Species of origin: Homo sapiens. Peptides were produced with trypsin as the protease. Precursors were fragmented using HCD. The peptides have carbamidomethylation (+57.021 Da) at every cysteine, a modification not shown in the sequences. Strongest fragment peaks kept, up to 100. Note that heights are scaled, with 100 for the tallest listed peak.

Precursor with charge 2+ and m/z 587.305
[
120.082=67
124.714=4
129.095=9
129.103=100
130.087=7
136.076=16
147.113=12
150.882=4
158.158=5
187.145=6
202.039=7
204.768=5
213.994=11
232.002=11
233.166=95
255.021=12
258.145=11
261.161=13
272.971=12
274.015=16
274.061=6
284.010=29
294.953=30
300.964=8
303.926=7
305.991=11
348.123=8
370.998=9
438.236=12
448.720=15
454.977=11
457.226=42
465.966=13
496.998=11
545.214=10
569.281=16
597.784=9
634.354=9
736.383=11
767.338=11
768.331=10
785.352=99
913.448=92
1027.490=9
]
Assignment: FLKSEMYQK, 0.99
Elemental formula: C54H84N12O15S | Calculated mass: 1172.5900 Da | Explained intensity: 68% | Residues the ladder does not order: F1-L2, S4-E5, Y7-Q8
Fragment assignments:
y1 147.113
y3 438.236
y4 569.281
y6 785.352
y7 913.448
y7++ 457.226
b2 261.161
b8 1027.490
y1-H2O 129.103
y1-NH3 130.087
y2-NH3 258.145
y6-H2O 767.338
y6-NH3 768.331
a2 233.166
internal SEM 348.123
F immonium 120.082
Y immonium 136.076